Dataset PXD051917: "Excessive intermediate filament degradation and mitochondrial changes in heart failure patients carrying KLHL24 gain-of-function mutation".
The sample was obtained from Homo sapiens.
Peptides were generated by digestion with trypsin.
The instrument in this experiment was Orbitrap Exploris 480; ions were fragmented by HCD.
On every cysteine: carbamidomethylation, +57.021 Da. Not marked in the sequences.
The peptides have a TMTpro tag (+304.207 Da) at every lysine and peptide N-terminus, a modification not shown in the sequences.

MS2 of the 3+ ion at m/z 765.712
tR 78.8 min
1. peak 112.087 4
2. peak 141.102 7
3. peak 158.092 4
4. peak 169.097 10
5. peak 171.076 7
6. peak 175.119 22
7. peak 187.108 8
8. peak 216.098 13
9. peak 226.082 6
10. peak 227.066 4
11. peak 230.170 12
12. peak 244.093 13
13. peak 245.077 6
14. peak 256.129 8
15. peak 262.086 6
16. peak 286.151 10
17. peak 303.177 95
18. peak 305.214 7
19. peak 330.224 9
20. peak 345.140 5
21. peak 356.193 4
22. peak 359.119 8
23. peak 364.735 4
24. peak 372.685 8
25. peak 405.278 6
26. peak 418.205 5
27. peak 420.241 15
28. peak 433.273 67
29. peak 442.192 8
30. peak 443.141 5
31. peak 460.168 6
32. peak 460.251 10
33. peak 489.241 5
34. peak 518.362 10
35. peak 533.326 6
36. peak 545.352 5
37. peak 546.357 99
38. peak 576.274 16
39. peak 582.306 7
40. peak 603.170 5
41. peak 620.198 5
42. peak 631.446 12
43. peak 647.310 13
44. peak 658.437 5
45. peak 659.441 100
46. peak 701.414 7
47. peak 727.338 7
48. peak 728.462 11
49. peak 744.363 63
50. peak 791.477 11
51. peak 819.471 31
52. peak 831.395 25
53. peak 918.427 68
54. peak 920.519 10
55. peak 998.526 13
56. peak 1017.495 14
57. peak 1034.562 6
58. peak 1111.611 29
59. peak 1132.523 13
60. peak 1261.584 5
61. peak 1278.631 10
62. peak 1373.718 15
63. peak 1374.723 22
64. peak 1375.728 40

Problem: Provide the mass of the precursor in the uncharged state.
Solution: 2294.114 Da, from (m/z − 1.00728) × 3.

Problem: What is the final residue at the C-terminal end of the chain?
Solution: Arginine, symbol R.

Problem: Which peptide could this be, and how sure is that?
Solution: QLLCTNEDVSSPASADQR
ID confidence: 99%

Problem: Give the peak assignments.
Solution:
- 112.087: imm. R-NH3
- 141.102: int. PA-CO
- 158.092: y1-NH3
- 169.097: int. PA
- 175.119: y1
- 187.108: int. VS
- 216.098: int. TN
- 226.082: int. NE-H2O
- 227.066: int. ED-H2O
- 244.093: int. NE
- 245.077: int. ED
- 256.129: int. SPA
- 262.086: int. CT
- 286.151: y2-NH3
- 303.177: y2
- 305.214: tag ion
- 345.140: int. TNE
- 359.119: int. NED
- 372.685: y7++
- 405.278: a1
- 418.205: y3
- 433.273: b1
- 442.192: int. PASAD
- 460.168: int. TNED
- 489.241: y4
- 518.362: a2
- 546.357: b2
- 576.274: y5
- 631.446: a3
- 647.310: y6
- 659.441: b3
- 727.338: y7-NH3
- 744.363: y7
- 791.477: a4
- 819.471: b4
- 831.395: y8
- 918.427: y9
- 920.519: b5
- 1017.495: y10
- 1034.562: b6
- 1132.523: y11
- 1278.631: b8
Another precursor seems to contribute: DLPAIQESPTR (2+), giving y4 460.251, b2 533.326, b4 701.414, y9 998.526, y10 1111.611